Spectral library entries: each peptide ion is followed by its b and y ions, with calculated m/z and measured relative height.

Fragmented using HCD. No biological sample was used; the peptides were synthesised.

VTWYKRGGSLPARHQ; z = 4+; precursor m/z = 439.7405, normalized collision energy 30
147.076 529 y1
201.123 200 b2
284.135 80 y2
304.667 539 y5++
361.209 40 y6++
402.899 40 y11+++
417.735 40 b6++
440.236 549 y3
457.253 150 y12+++
461.746 40 y9++
511.274 330 y4
519.280 519 y13+++
539.797 60 y10++
552.962 629 y14+++
603.844 310 y11++
608.326 929 y5
685.376 999 y12++
736.910 30 b13++
778.416 40 y13++
948.505 40 b8

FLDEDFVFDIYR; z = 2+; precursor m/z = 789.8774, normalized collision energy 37
175.119 500 y1
261.160 340 b2
338.182 230 y2
376.187 220 b3
451.266 999 y3
566.293 220 y4
620.256 70 b5
713.362 579 y5
812.430 480 y6
959.499 829 y7
1074.526 470 y8
1203.568 390 y9
1318.595 849 y10

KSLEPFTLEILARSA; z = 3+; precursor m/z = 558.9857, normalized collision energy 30
177.087 60 y2
259.158 90 y5++
315.700 70 y6++
329.218 10 b3
333.188 140 y3
380.222 10 y7++
402.219 70 b7++
404.225 779 y4
436.764 20 y8++
458.261 160 b4
458.761 40 b8++
517.309 999 y5
523.282 110 b9++
555.314 70 b5
579.824 40 b10++
609.348 20 y11++
630.393 669 y6
702.382 150 b6
749.935 100 b13++
759.436 569 y7
793.451 20 b14++
803.430 340 b7
872.520 260 y8
916.514 200 b8
973.568 30 y9
1045.556 350 b9
1158.641 100 b10

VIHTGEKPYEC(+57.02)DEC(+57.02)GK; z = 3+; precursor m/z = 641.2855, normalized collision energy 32
147.113 94 y1
204.134 226 y2
213.160 151 b2
350.219 604 b3
364.165 321 y3
384.636 19 y6++
431.743 19 b8++
451.266 113 b4
493.208 264 y4
513.274 38 b9++
579.216 377 y9++
608.234 245 y5
637.330 94 b6
643.263 189 y10++
707.784 38 y11++
715.324 57 b12++
736.295 377 y12++
765.425 57 b7
768.265 358 y6
779.846 19 b13++
786.819 999 y13++
855.348 735 y14++
897.308 340 y7
911.890 38 y15++
1060.371 207 y8
1157.424 679 y9
1285.519 38 y10
1471.583 57 y12